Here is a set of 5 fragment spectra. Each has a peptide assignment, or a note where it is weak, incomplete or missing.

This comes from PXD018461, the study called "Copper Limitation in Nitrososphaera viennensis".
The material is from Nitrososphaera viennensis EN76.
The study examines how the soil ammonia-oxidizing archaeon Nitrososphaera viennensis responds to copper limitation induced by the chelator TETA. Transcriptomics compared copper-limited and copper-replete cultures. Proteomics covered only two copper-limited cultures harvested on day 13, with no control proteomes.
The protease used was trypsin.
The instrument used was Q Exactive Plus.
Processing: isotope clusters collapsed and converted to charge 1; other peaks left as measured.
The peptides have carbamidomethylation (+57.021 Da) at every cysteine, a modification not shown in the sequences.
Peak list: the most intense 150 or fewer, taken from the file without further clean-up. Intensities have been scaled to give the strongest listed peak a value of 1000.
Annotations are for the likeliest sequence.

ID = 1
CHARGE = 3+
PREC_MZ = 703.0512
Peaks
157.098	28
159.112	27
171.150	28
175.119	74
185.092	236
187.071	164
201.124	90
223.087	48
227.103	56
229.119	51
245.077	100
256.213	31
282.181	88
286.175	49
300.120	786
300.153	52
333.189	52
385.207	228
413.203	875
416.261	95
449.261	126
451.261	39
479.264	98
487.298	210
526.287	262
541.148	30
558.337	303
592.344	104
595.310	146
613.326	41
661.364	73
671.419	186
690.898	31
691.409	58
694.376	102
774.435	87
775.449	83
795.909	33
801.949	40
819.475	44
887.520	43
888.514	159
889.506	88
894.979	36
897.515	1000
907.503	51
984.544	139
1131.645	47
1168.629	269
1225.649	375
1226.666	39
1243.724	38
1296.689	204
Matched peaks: y9 897.515 | b4 413.203 | b3 300.120 | y13 1225.649 | y6 558.337 | y12 1168.629 | b5 526.287 | b2 185.092 | a4 385.207 | y5 487.298 | y14 1296.689 | y7 671.419 | internal AD 187.071 | b6-H2O 595.310 | y10 984.544 | y9^2 449.261 | b7-H2O 694.376 | y4 416.261 | internal IS 201.124 | y1 175.119 | internal PE 227.103 | internal ADI 300.153 | internal DI 229.119 | internal SVV 286.175 | a2 157.098
Proposed peptide: (ac)-AADIISVVAGPSSPELAAGIAR (prob. 99%)

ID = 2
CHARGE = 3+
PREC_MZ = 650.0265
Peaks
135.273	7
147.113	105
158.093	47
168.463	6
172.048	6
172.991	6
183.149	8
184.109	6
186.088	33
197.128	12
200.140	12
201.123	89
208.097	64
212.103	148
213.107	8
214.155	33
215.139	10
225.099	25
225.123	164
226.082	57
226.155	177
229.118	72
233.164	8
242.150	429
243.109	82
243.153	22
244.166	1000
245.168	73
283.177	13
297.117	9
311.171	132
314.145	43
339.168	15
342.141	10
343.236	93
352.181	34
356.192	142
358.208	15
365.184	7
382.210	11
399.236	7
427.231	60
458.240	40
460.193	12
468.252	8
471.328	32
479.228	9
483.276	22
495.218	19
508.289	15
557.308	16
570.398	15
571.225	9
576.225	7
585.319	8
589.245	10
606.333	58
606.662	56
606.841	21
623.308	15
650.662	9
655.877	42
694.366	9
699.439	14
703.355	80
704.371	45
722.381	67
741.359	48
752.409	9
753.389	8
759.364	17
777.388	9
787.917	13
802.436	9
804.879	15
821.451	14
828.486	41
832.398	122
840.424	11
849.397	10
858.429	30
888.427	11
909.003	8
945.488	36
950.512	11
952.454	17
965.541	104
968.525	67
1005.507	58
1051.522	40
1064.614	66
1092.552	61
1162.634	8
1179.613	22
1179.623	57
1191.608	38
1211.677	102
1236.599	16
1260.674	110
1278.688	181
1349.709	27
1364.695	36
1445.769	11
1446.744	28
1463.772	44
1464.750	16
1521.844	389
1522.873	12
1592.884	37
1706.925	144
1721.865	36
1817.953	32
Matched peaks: y2 244.166 | b2 242.150 | y13 1521.844 | y2-H2O 226.155 | b2-NH3 225.123 | internal PN 212.103 | y15 1706.925 | b3 356.192 | internal PNV 311.171 | y1 147.113 | y8 965.541 | y10 1211.677 | y3 343.236 | internal EV-CO 201.123 | internal QN 243.109 | y2 isotope 245.168 | internal EV 229.118 | y9 1064.614 | b4 427.231 | internal NA-CO 158.093 | internal QNA 314.145 | y11^2 655.877 | y7 828.486 | internal PNVF 458.240 | y14 1592.884 | a2 214.155 | internal NA 186.088 | y16-NH3 1817.953 | y4 471.328 | y8^2 483.276 | b2 isotope 243.153 | internal VHEE 495.218 | internal PNVFV 557.308 | y5 570.398 | b3-NH3 339.168 | y6 699.439 | internal VP 197.128 | internal APNV 382.210 | internal PNVFVH 694.366 | internal PN isotope 213.107 | a4 399.236 | internal PN-CO 184.109
Proposed peptide: IQNAPNVFVHEEVKVPK (prob. 99%)

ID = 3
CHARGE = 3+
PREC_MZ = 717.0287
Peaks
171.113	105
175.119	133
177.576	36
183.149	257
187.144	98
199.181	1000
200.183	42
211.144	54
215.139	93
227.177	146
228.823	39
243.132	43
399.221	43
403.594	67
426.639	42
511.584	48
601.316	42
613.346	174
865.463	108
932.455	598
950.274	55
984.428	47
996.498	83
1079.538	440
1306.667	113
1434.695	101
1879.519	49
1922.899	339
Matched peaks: a2 199.181 | y7 932.455 | y8 1079.538 | y18 1922.899 | y4 613.346 | b2 227.177 | y1 175.119 | y10 1306.667 | internal IG 171.113 | y12 1434.695 | a2 isotope 200.183
Proposed peptide: IIGSASEGGANLFGFDYFKR (prob. 90%)

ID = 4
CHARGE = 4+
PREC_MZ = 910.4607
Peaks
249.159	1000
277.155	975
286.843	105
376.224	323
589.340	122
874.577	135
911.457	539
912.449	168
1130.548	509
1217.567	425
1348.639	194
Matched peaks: a2 249.159 | b2 277.155 | y10 1130.548 | y11 1217.567 | b3 376.224 | y12 1348.639 | y5 589.340
Proposed peptide: YLVLDGWIKENFPEIFAAALMSPAEEDRQSAK (prob. 60%)

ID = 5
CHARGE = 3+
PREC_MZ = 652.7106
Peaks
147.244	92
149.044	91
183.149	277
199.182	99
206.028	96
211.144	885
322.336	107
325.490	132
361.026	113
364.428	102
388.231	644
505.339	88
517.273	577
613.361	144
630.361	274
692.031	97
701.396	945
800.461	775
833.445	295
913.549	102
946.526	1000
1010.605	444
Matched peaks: b8 946.526 | y7 701.396 | internal IP 211.144 | y8 800.461 | y4 388.231 | y5 517.273 | y10 1010.605 | b7 833.445 | internal IP-CO 183.149 | y6 630.361 | y9 913.549
Proposed peptide: YGIKEELIPLVALEGVGR (prob. 90%)